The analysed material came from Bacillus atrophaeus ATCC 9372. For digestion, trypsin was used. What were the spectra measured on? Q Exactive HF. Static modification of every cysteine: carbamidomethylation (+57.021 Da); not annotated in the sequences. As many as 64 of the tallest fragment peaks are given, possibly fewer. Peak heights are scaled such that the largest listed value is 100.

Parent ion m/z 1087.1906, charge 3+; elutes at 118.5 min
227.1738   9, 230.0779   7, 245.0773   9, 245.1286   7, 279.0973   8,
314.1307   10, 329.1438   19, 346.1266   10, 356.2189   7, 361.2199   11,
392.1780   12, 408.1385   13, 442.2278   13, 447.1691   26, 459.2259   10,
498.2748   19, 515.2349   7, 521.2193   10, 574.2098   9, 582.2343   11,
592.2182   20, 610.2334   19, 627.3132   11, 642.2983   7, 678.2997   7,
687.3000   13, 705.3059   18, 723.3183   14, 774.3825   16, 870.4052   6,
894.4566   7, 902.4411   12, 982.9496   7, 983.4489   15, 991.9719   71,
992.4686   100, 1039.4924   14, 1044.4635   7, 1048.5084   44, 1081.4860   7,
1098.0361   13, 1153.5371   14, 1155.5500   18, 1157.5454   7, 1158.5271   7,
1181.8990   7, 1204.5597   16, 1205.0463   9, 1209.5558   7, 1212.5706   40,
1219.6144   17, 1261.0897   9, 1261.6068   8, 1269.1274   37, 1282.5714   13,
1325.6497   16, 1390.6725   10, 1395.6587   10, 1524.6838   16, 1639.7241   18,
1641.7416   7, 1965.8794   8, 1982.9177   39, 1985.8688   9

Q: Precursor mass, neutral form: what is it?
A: Mass (neutral) 3258.550 Da, computed as (m/z − 1.00728) × 3.

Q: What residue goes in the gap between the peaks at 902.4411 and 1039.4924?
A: A residue mass of 137.0589, that of histidine (H), matches the observed gap of 137.0513.

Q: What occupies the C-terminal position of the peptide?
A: R, that is, arginine.

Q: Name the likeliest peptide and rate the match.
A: TTEDYIINDVLPFVDEIENHQFEHSVR, 99%

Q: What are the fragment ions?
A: 992.4686 y(16)^2 isotope; 991.9719 y(16)^2; 1048.5084 y(17)^2; 1212.5706 y(20)^2; 1982.9177 y(16); 1269.1274 y(21)^2; 447.1691 b(4); 592.2182 b(5)-H2O; 610.2334 b(5); 329.1438 int(NDV); 498.2748 y(4); 705.3059 b(6)-H2O; 1155.5500 y(19)^2; 1639.7241 y(13); 1325.6497 y(22)^2; 774.3825 y(6); 1524.6838 y(12); 983.4489 y(16)-NH3^2; 1153.5371 y(9); 1039.4924 y(8); 723.3183 b(6); 1282.5714 y(10); 1098.0361 y(18)^2; 442.2278 int(INDV); 408.1385 int(EDY); 902.4411 y(7); 392.1780 int(DYI); 627.3132 y(5); 361.2199 y(3); 582.2343 a(5); 314.1307 b(3)-H2O; 521.2193 int(EDYI); 1395.6587 y(11); 227.1738 int(II); 279.0973 int(DY); 1965.8794 y(16)-NH3; 982.9496 y(16)-H2O^2; 1081.4860 precursor-NH3^3; 245.1286 int(PF)